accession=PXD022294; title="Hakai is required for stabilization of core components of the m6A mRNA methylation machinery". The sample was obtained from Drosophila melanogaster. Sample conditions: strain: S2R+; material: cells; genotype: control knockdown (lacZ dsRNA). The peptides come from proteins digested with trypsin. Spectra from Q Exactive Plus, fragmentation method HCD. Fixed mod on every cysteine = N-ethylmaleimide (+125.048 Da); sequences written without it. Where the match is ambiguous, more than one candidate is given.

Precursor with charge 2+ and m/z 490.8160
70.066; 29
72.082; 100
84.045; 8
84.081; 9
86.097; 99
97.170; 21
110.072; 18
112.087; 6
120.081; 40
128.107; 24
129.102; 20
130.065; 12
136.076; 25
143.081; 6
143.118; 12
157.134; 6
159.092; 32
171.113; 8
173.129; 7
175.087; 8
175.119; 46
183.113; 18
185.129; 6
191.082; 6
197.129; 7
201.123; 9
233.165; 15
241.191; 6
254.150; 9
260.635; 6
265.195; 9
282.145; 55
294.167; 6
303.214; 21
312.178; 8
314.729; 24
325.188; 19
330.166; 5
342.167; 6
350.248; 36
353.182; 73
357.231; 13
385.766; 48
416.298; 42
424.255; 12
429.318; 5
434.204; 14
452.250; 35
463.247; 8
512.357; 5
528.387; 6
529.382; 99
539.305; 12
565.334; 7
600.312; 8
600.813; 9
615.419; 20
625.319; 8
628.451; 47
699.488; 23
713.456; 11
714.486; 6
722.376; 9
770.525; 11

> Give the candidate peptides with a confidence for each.
1. [-17.0265]-QVAAVLLKR [99%]

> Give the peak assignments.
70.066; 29 [?]
72.082; 100 [imm V]
84.045; 8 [a1]
84.081; 9 [imm K-17]
86.097; 99 [imm L/I]
97.170; 21 [?]
110.072; 18 [?]
112.087; 6 [imm R-17]
120.081; 40 [?]
128.107; 24 [?]
129.102; 20 [?]
130.065; 12 [?]
136.076; 25 [?]
143.081; 6 [AA internal]
143.118; 12 [VA-28 internal]
157.134; 6 [?]
159.092; 32 [?]
171.113; 8 [VA internal]
173.129; 7 [?]
175.087; 8 [?]
175.119; 46 [y1]
183.113; 18 [a2]
185.129; 6 [?]
191.082; 6 [?]
197.129; 7 [?]
201.123; 9 [?]
233.165; 15 [?]
241.191; 6 [?]
254.150; 9 [a3]
260.635; 6 [?]
265.195; 9 [y4(2+)]
282.145; 55 [b3]
294.167; 6 [?]
303.214; 21 [y2]
312.178; 8 [?]
314.729; 24 [y5(2+)]
325.188; 19 [a4]
330.166; 5 [?]
342.167; 6 [?]
350.248; 36 [y6(2+)]
353.182; 73 [b4]
357.231; 13 [?]
385.766; 48 [y7(2+)]
416.298; 42 [y3]
424.255; 12 [a5]
429.318; 5 [?]
434.204; 14 [?]
452.250; 35 [b5]
463.247; 8 [?]
512.357; 5 [y4-17]
528.387; 6 [?]
529.382; 99 [y4]
539.305; 12 [?]
565.334; 7 [b6]
600.312; 8 [?]
600.813; 9 [?]
615.419; 20 [?]
625.319; 8 [?]
628.451; 47 [y5]
699.488; 23 [y6]
713.456; 11 [?]
714.486; 6 [?]
722.376; 9 [?]
770.525; 11 [y7]

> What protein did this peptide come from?
FI03275p (CG32164-RA, B5RIL6), residues 95 to 103; number of other genes with the same peptide: 2.

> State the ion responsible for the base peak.
Ion: imm V. m/z: 72.082. Corresponds to the immonium ion of valine.

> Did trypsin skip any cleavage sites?
Count: 1. Location: after K8.